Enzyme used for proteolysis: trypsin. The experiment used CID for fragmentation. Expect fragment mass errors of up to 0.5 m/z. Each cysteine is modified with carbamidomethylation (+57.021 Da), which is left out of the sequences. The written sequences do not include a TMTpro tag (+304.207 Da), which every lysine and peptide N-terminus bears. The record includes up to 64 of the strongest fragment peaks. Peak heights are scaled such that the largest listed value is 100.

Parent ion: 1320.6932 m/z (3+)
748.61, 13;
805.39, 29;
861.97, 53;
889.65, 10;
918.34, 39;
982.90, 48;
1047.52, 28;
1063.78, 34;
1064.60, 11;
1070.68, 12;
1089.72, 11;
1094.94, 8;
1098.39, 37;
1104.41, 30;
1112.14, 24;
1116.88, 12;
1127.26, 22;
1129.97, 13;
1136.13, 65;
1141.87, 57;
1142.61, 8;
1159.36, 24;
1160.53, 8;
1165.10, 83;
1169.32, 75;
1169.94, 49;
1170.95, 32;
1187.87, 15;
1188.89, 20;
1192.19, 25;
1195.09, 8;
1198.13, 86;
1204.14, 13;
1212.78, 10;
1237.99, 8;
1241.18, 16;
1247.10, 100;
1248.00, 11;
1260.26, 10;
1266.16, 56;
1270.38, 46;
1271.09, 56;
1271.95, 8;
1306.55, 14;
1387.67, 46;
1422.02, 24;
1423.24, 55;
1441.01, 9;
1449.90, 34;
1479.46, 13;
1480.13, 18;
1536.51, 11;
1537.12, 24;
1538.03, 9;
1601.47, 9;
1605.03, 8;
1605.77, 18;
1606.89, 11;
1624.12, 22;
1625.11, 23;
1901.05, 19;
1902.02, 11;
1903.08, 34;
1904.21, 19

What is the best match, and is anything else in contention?
AASSLTIDKLLLEEEDSDAYALNHTLSVEGF
Confidence in the match: almost certain, 99%

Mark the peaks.
748.61 = b9^2; 805.39 = b10^2; 889.65 = y8; 918.34 = b12^2; 982.90 = b13^2; 1047.52 = b14^2; 1063.78 = y19^2 or b8; 1141.87 = b26^3; 1169.32 = b16^2; 1212.78 = b17^2; 1247.10 = b29^3; 1270.38 = b18^2; 1387.67 = b20^2; 1423.24 = b21^2; 1479.46 = b22^2; 1536.51 = b23^2 or y14; 1605.03 = b24^2 or y26-H2O^2

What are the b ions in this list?
b9, b10, b12, b13, b14, b16, b17, b18, b20, b21, b22, b26 and b29.

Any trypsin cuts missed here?
Missed after K9; count 1.

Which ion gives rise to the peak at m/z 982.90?
The ion observed at m/z 982.90 is b13^2. It represents the first 13 residues (AASSLTIDKLLLE), charge 2+.